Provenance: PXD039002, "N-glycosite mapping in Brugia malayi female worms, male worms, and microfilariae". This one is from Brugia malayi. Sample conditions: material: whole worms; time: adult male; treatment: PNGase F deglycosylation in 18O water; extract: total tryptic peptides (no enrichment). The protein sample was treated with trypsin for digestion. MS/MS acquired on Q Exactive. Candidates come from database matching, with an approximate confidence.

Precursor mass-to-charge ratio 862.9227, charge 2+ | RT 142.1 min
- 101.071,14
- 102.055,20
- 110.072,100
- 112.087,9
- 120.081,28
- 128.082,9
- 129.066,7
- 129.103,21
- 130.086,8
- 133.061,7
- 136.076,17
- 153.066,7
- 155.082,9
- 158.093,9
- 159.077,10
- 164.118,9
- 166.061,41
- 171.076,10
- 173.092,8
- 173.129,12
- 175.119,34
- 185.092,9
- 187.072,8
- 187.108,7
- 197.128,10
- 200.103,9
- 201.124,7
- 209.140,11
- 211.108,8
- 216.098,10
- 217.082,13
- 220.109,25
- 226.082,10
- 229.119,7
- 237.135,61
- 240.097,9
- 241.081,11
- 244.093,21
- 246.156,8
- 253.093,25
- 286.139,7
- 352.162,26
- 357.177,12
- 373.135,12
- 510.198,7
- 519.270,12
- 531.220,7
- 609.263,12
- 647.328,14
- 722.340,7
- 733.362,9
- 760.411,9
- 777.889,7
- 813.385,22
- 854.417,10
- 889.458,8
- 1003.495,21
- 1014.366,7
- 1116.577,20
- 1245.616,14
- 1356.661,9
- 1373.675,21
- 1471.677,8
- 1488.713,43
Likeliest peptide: VHDQEINELQAMAAR
Reliability: 0.99
Mods: none | Chemical formula: C71H117N23O25S | Calculated monoisotopic mass: 1723.8312 Da | Share of listed intensity explained: 62% | Protein match: Uncharacterized protein (Bm12386, A0A4E9F1V6) | Order taken from the database: A11-A13
Peak assignments:
immonium Q	101.07
immonium E	102.06
immonium H	110.07
immonium R-NH3	112.09
y1-NH3+	158.09
y1+	175.12
int(QA)	200.10
a2+	209.14
int(DQ-CO)	216.10
b2+	237.14
int(DQ)	244.09
y2+	246.16
int(HD)	253.09
b3+	352.16
int(EIN)	357.18
int(DQE)	373.14
y5+	519.27
b5+	609.26
y6+	647.33
b6+	722.34
y7+	760.41
y14++	813.39
parent-NH3++	854.42
y8+	889.46
y9+	1003.50
y10+	1116.58
y11+	1245.62
y12-NH3+	1356.66
y12+	1373.68
y13-NH3+	1471.68
y13+	1488.71